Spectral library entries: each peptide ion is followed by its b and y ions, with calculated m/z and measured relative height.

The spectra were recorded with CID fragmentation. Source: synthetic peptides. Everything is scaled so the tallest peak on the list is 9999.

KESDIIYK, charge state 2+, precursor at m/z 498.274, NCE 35
[147.11,500] [y1] [258.14,400] [b2] [310.18,3401] [y2]
[343.69,100] [b6²⁺] [345.18,100] [b3] [369.71,200] [y6²⁺]
[423.26,1100] [y3] [425.22,300] [b7²⁺] [434.23,200] [y7²⁺]
[460.20,2400] [b4] [536.34,3501] [y4] [573.29,500] [b5]
[651.37,500] [y5] [686.37,2600] [b6] [738.40,5800] [y6]
[849.44,3000] [b7] [867.45,9999] [y7]

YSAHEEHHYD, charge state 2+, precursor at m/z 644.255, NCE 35
[251.10,400] [b2] [297.11,1700] [y2] [434.17,4499] [y3]
[459.20,1500] [b4] [483.69,5200] [y7²⁺] [496.20,7499] [b8²⁺]
[519.21,5698] [y8²⁺] [562.72,1999] [y9²⁺] [571.23,3701] [y4]
[577.74,9999] [b9²⁺] [588.24,3701] [b5] [700.27,2400] [y5]
[717.28,2700] [b6] [829.31,2400] [y6] [854.34,4699] [b7]
[966.37,2500] [y7] [991.40,2400] [b8] [1037.41,600] [y8]

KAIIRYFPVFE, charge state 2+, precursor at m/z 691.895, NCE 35
[295.13,3300] [y2] [313.22,200] [b3] [426.31,200] [b4]
[446.77,300] [b7²⁺] [491.25,3899] [y4] [495.30,800] [b8²⁺]
[535.79,300] [y8²⁺] [544.83,5800] [b9²⁺] [582.41,600] [b5]
[618.37,9999] [b10²⁺] [627.85,400] [y10²⁺] [638.32,600] [y5]
[745.47,600] [b6] [801.38,100] [y6] [892.54,7797] [b7]
[957.48,700] [y7] [989.59,200] [b8] [1070.57,800] [y8]
[1088.66,5400] [b9] [1183.65,1100] [y9] [1235.73,400] [b10]
[1254.69,1700] [y10]

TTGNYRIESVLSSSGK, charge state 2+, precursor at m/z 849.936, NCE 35
[291.17,1666] [y3] [374.17,1250] [b4] [378.20,2500] [y4]
[382.71,417] [y8²⁺] [465.23,3332] [y5] [468.23,417] [b8²⁺]
[511.75,2917] [b9²⁺] [537.23,417] [b5] [561.28,1250] [b10²⁺]
[578.31,3750] [y6] [581.82,5000] [y11²⁺] [661.34,1250] [b12²⁺]
[663.36,3332] [y12²⁺] [677.38,4582] [y7] [693.33,833] [b6]
[704.86,833] [b13²⁺] [720.38,3750] [y13²⁺] [748.37,9999] [b14²⁺]
[764.41,6664] [y8] [776.88,5414] [b15²⁺] [799.41,2500] [y15²⁺]
[806.42,9584] [b7] [893.46,1250] [y9] [935.46,4167] [b8]
[1006.54,1250] [y10] [1022.49,2917] [b9] [1121.56,5834] [b10]
[1162.64,417] [y11] [1234.64,5000] [b11] [1321.67,2500] [b12]
[1408.71,1666] [b13] [1439.75,833] [y13] [1495.74,1250] [b14]
[1496.77,417] [y14] [1552.76,2500] [b15]

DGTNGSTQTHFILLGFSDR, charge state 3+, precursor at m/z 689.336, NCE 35
[274.10,225] [b3] [290.15,337] [y2] [347.68,225] [y6²⁺]
[377.18,674] [y3] [388.15,337] [b4] [404.22,562] [y7²⁺]
[445.17,225] [b5] [500.21,337] [b10²⁺] [524.25,2472] [y4]
[532.20,225] [b6] [534.30,112] [y9²⁺] [573.74,674] [b11²⁺]
[581.27,9999] [y5] [602.83,562] [y10²⁺] [630.29,2135] [b12²⁺]
[633.25,1124] [b7] [653.35,1124] [y11²⁺] [694.35,899] [y6]
[717.38,787] [y12²⁺] [743.37,3259] [b14²⁺] [761.31,225] [b8]
[767.90,1910] [y13²⁺] [771.88,1686] [b15²⁺] [807.44,2922] [y7]
[811.42,1573] [y14²⁺] [839.93,3933] [y15²⁺] [845.42,562] [b16²⁺]
[862.35,337] [b9] [888.93,449] [b17²⁺] [896.95,4831] [y16²⁺]
[920.52,899] [y8] [946.44,337] [b18²⁺] [947.48,449] [y17²⁺]
[1067.59,225] [y9] [1259.57,225] [b12]

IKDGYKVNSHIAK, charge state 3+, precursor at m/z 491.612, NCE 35
[147.11,400] [y1] [218.15,400] [y2] [234.65,100] [y4²⁺]
[242.19,700] [b2] [278.17,300] [y5²⁺] [331.23,4299] [y3]
[335.19,200] [y6²⁺] [353.20,200] [b6²⁺] [357.21,600] [b3]
[384.72,200] [y7²⁺] [402.73,300] [b7²⁺] [414.23,600] [b4]
[459.76,1300] [b8²⁺] [468.29,1100] [y4] [503.27,200] [b9²⁺]
[530.30,700] [y9²⁺] [555.32,2500] [y5] [558.81,2300] [y10²⁺]
[571.80,2900] [b10²⁺] [577.30,500] [b5] [616.33,9999] [y11²⁺]
[628.34,1200] [b11²⁺] [663.86,3501] [b12²⁺] [669.37,400] [y6]
[680.37,4499] [y12²⁺] [705.39,300] [b6] [768.44,100] [y7]
[896.53,100] [y8]

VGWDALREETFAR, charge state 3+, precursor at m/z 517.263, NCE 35
[157.10,312] [b2] [175.12,104] [y1] [343.18,625] [b3]
[393.22,521] [y3] [399.72,625] [b7²⁺] [454.73,1146] [y7²⁺]
[458.20,833] [b4] [464.24,312] [b8²⁺] [494.27,1250] [y4]
[511.27,1146] [y8²⁺] [528.76,521] [b9²⁺] [529.24,521] [b5]
[546.79,2707] [y9²⁺] [579.28,625] [b10²⁺] [604.31,5834] [y10²⁺]
[623.31,312] [y5] [642.32,312] [b6] [688.34,1250] [b12²⁺]
[697.35,9272] [y11²⁺] [725.86,9999] [y12²⁺] [752.36,521] [y6]

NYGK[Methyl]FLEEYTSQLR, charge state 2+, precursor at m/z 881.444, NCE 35
[278.11,500] [b2] [288.20,200] [y2] [335.14,200] [b3]
[416.26,300] [y3] [433.72,100] [b7²⁺] [448.73,500] [y7²⁺]
[477.25,1100] [b4] [498.25,200] [b8²⁺] [503.29,1300] [y4]
[513.25,700] [y8²⁺] [569.79,200] [y9²⁺] [579.78,200] [b9²⁺]
[604.34,1700] [y5] [624.31,1899] [b5] [630.30,600] [b10²⁺]
[643.32,1899] [y10²⁺] [673.82,200] [b11²⁺] [714.38,2600] [y11²⁺]
[737.40,2199] [b6] [737.85,600] [b12²⁺] [742.89,7699] [y12²⁺]
[767.40,3701] [y6] [794.39,700] [b13²⁺] [824.42,3798] [y13²⁺]
[866.44,3701] [b7] [896.45,4599] [y7] [995.48,1899] [b8]
[1025.49,4799] [y8] [1138.57,5600] [y9] [1158.55,800] [b9]
[1259.59,800] [b10] [1285.64,9999] [y10] [1346.63,400] [b11]
[1427.75,800] [y11] [1474.68,500] [b12] [1484.77,800] [y12]
[1587.77,1500] [b13]

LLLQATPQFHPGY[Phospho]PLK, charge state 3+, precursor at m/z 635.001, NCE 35
[227.18,1489] [b2] [340.26,958] [b3] [357.25,426] [y3]
[446.21,106] [y7²⁺] [468.32,745] [b4] [519.74,106] [y8²⁺]
[539.36,851] [b5] [575.32,426] [b10²⁺] [583.77,426] [y9²⁺]
[600.28,213] [y4] [623.85,1489] [b11²⁺] [682.82,3724] [y11²⁺]
[718.34,5745] [y12²⁺] [754.35,958] [y6] [773.88,6488] [b13²⁺]
[782.37,6384] [y13²⁺] [838.91,9999] [y14²⁺] [878.94,213] [b15²⁺]
[891.41,213] [y7] [895.46,319] [y15²⁺] [1038.48,213] [y8]
[1263.59,213] [y10]

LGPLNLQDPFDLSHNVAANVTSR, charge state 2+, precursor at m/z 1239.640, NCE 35
[462.27,200] [y4] [495.29,200] [b5] [576.31,500] [y5]
[608.38,300] [b6] [647.35,500] [y6] [718.38,1400] [y7]
[736.44,200] [b7] [814.41,500] [y15²⁺] [817.45,900] [y8]
[851.46,2500] [b8] [871.93,200] [y16²⁺] [931.50,1400] [y9]
[935.96,100] [y17²⁺] [992.50,500] [y18²⁺] [1009.01,100] [b19²⁺]
[1049.52,800] [y19²⁺] [1058.54,200] [b20²⁺] [1068.55,1600] [y10]
[1095.58,300] [b10] [1109.07,300] [b21²⁺] [1152.58,100] [b22²⁺]
[1154.59,2199] [y21²⁺] [1155.59,2099] [y11] [1183.10,200] [y22²⁺]
[1210.61,1600] [b11] [1268.67,3300] [y12] [1323.69,400] [b12]
[1383.70,800] [y13] [1410.73,100] [b13] [1530.77,200] [y14]
[1547.79,600] [b14] [1627.82,9999] [y15] [1661.83,400] [b15]
[1742.85,1500] [y16] [1760.90,1200] [b16] [1831.93,400] [b17]
[1870.90,400] [y17] [1902.97,300] [b18] [1983.99,300] [y18]